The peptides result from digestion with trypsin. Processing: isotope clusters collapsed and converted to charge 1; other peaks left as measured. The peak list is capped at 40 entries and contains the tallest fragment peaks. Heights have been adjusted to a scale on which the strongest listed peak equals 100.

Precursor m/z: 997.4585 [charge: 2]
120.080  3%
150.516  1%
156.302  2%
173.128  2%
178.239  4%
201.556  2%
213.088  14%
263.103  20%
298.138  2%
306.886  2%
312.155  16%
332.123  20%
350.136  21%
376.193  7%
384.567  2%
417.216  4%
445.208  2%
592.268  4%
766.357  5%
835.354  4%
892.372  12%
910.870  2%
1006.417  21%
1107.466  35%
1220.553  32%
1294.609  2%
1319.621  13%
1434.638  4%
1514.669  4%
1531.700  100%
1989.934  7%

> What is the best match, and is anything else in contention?
#1 FDSIPDVLTNGGGESEGGSR 0.99

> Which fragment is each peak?
mz,ion
120.080,Imm-F
213.088,internal-PD
263.103,b2
312.155,internal-PDV
332.123,b3-H2O
350.136,b3
376.193,y4
445.208,b4-H2O
592.268,y6
766.357,y16^2
835.354,y9
892.372,y10
1006.417,y11
1107.466,y12
1220.553,y13
1319.621,y14
1434.638,y15
1514.669,y16-NH3
1531.700,y16

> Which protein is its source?
Eukaryotic translation initiation factor 4E transporter-like isoform X1 (LOC113502900, A0A7E5WID0, Trichoplusia ni), residues 475 to 494.

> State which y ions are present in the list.
y4, y6, y9, y10, y11, y12, y13, y14, y15 and y16.

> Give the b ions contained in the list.
b2 and b3.

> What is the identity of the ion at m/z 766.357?
Identity of m/z 766.357: y16^2 - the last 16 residues (PDVLTNGGGESEGGSR), charge 2+.